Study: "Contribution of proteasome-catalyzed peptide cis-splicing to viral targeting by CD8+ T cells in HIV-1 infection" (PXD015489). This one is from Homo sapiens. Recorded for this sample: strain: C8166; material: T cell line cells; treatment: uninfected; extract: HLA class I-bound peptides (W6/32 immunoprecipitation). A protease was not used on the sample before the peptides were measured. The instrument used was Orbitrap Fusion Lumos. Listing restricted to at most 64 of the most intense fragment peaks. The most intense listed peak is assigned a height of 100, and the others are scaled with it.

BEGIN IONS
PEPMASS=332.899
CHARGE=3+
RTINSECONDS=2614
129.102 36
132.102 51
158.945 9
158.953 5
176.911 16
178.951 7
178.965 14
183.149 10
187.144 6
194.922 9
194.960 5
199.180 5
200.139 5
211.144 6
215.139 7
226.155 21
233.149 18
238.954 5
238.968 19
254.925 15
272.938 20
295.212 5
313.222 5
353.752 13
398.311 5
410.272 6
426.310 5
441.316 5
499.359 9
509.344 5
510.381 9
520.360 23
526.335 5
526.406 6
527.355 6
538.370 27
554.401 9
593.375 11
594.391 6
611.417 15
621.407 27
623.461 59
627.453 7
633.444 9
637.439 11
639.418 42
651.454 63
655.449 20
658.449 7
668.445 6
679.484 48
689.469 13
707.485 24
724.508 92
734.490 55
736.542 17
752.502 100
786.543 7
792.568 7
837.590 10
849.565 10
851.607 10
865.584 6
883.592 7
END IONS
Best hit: LPKAKLITL
Confidence: 70%
Alternative assignments: AKLPKLTLL (30%)
The evidence is split between these peptides.
Assignments for the first candidate: 132.102: y1; 183.149: a2; 211.144: b2; 215.139: y2-H2O; 233.149: y2; 313.222: AKL internal; 410.272: b4; 426.310: AKLI internal; 441.316: KAKL internal; 520.360: b5-H2O; 538.370: b5; 623.461: a6; 633.444: b6-H2O; 651.454: b6; 658.449: y6; 786.543: y7; 837.590: a8; 865.584: b8; 883.592: y8